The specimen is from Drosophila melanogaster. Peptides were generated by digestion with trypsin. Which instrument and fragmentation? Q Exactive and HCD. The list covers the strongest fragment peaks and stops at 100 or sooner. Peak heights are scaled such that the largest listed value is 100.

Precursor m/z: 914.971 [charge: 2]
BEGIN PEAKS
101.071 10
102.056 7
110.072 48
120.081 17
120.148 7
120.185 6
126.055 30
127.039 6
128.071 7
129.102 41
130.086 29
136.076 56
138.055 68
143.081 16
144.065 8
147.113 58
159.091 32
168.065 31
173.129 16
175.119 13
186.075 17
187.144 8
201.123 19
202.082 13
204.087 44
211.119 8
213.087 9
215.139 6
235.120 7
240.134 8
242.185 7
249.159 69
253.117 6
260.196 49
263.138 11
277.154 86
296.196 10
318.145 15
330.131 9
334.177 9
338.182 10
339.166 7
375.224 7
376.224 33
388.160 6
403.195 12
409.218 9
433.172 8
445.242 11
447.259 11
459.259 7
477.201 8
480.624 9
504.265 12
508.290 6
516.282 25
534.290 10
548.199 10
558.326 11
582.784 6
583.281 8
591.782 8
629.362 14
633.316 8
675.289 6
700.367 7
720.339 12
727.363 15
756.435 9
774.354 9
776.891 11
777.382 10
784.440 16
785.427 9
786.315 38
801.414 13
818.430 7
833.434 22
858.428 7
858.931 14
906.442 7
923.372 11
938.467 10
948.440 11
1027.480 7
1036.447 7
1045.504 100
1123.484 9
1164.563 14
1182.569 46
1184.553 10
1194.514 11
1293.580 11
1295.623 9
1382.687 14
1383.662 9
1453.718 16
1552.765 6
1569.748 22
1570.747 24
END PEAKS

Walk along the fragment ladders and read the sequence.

The neutral mass of the precursor (m/z 914.971, 2+) is 1827.927 Da.

The y ladder begins at 19.018 (water plus a proton) and is read from the C-terminus:
y1 147.113: +128.095 = K
y2 260.196: +113.083 = L/I
y3 375.224: +115.028 = D
y4 504.265: +129.041 = E
y5 633.316: +129.051 = E
y6 720.339: +87.023 = S
y7 833.434: +113.095 = L/I
y9 1045.504: +212.070 = perhaps D + P (order unknown)
y10 1182.569: +137.065 = H
y12 1382.687: +200.118 = perhaps L/I + S, or T + V (order unknown)
y13 1453.718: +71.031 = A
Final y -> MH+: 375.22 = an unresolved gap

b series, reading in from the N-terminus, initial value a proton (1.007):
b2 277.154: +276.147 = perhaps L/I + Y (order unknown)
b3 376.224: +99.070 = V
b4 447.259: +71.035 = A
b5 534.290: +87.031 = S
b7 784.440: +250.150 = perhaps H + L/I (order unknown)
b 1569.748: +785.308 = an unresolved gap
Mass difference, last b ion to MH+ minus H2O: 241.18 = perhaps K + L/I (order unknown)

Given the precursor mass, the b ion at 534.290 and the y ion at 1182.569 break bonds that are 113.08 apart: L/I

Reading, N- to C-terminus: <276.147>VASLH<212.070>LSEEDLK (unresolved stretches are given as masses). Mass does not tell L from I, so L stands for either.

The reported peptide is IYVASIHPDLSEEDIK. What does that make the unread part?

276.147: IY, 276.147 by calculation
212.070: PD, 212.080 by calculation
Total: 1827.925 Da calculated, 1827.927 Da from the precursor.

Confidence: 0.99
Fragment ions: 102.06 = immonium E | 110.07 = immonium H | 129.10 = y1-H2O | 130.09 = y1-NH3 | 136.08 = immonium Y | 147.11 = y1 | 173.13 = int. SI-CO | 201.12 = int. SI | 213.09 = int. PD | 235.12 = int. HP | 242.19 = y2-H2O | 249.16 = a2 | 260.20 = y2 | 263.14 = int. YV | 277.15 = b2 | 334.18 = int. YVA | 338.18 = int. SIH | 375.22 = y3 | 376.22 = b3 | 409.22 = int. ASIH | 447.26 = b4 | 504.27 = y4 | 516.28 = b5-H2O | 534.29 = b5 | 582.78 = y10-H2O++ | 583.28 = y10-NH3++ | 591.78 = y10++ | 629.36 = b6-H2O | 633.32 = y5 | 720.34 = y6 | 727.36 = y13++ | 756.44 = a7 | 776.89 = y14++ | 784.44 = b7 | 833.43 = y7 | 858.43 = y15++ | 858.93 = y15++ M+1 | 906.44 = p-NH3++ | 948.44 = y8 | 1027.48 = y9-H2O | 1045.50 = y9 | 1164.56 = y10-H2O | 1182.57 = y10 | 1295.62 = y11 | 1382.69 = y12 | 1453.72 = y13 | 1552.77 = y14 | 1569.75 = b14 | 1570.75 = b14 M+1